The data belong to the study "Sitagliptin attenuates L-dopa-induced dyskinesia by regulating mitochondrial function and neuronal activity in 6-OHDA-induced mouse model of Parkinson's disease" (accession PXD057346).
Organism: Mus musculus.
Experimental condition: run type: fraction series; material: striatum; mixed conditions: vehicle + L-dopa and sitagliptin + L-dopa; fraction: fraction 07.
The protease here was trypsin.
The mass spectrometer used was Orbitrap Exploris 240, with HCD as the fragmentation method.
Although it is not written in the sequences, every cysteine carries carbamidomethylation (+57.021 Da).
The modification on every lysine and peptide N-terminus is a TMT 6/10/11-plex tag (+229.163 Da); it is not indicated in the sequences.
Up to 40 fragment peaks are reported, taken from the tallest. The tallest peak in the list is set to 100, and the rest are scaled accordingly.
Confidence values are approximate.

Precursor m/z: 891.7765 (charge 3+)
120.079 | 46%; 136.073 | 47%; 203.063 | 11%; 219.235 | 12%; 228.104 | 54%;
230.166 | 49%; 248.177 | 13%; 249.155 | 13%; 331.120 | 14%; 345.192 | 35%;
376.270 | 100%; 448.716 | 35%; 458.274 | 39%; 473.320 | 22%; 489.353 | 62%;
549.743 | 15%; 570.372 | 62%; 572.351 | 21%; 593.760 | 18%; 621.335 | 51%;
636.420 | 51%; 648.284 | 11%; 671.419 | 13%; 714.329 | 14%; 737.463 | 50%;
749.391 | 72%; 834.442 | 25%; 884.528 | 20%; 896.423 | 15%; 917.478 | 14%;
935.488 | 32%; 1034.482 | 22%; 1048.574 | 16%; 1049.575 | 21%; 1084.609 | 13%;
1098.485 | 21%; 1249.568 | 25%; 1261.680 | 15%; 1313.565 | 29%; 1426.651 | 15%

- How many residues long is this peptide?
  A total of 18 residues.

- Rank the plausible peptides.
  DLYQM(ox)SDSQLYEAFTFLK
Reliability: 99%
Other candidates: none

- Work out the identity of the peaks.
  120.08 (Imm-F), 136.07 (Imm-Y), 203.06 (int SD), 230.17 (whole tag), 331.12 (int DSQ), 345.19 (b1), 376.27 (y1), 458.27 (b2), 489.35 (y2), 621.34 (b3), 636.42 (y3), 737.46 (y4), 749.39 (b4), 884.53 (y5), 896.42 (b5), 1034.48 (b7-CH4SO), 1084.61 (y7), 1098.49 (b7), 1249.57 (b9-CH4SO), 1313.57 (b9), 1426.65 (b10)
Further peaks fit a co-eluting peptide: TQLFDTLVNFFPDSM(ox)TPPK, charge 3, m/z 891.47; its peaks: 473.32 (y2), 570.37 (y3), 572.35 (b3), 671.42 (y4), 834.44 (b5), 935.49 (b6), 1048.57 (b7), 1261.68 (b9)